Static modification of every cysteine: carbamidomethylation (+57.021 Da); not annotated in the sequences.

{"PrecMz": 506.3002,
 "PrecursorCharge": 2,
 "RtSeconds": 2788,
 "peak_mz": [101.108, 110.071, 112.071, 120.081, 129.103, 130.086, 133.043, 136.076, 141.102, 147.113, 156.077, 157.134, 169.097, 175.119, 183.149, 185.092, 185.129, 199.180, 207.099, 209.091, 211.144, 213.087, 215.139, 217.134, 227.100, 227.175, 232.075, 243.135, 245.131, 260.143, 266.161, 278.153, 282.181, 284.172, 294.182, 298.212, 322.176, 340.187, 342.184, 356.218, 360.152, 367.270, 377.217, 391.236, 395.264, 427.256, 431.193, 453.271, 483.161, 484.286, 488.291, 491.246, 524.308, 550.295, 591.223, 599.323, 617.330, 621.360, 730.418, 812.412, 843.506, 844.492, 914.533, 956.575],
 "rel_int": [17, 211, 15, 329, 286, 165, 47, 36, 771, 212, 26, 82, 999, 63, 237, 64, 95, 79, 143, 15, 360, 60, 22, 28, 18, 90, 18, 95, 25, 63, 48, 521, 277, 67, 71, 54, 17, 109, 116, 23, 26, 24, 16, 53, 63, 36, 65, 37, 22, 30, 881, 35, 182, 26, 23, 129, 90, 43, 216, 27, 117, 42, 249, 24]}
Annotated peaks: 147.113 y1 +K, 278.153 y2 +M, 391.236 y3 +I, 488.291 y4 +P, 617.330 y5 +E, 730.418 y6 +L, 843.506 y7 +I, 914.533 y8 +A, 169.097 b2 +PA, 282.181 b3 +I, 395.264 b4 +L, 524.308 b5 +E, 621.360 b6 +P, 129.103 y1-18, 130.086 y1-17, 260.143 y2-18, 599.323 y5-18, 141.102 a2, 367.270 a4, 157.134 int(AI-28), 183.149 int(PI-28), 185.129 int(AI), 199.180 int(IL-28), 211.144 int(PI), 215.139 int(LE-28), 227.175 int(IL), 243.135 int(LE), 245.131 int(IM), 298.212 int(AIL), 322.176 int(LEP-18), 340.187 int(LEP), 342.184 int(PIM), 356.218 int(ILE), 427.256 int(AILE), 453.271 int(ILEP), 101.108 K immonium
ID: PAILEPIMK (secure)
Modifications: none; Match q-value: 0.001; Protein match: Elongation factor G (fusA-2, S6A423); Protein positions: 594-602; Order taken from the database: none

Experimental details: Sample conditions: organism: Treponema pedis; material: cell pellet. Protease: trypsin. For these measurements the instrument was Q Exactive.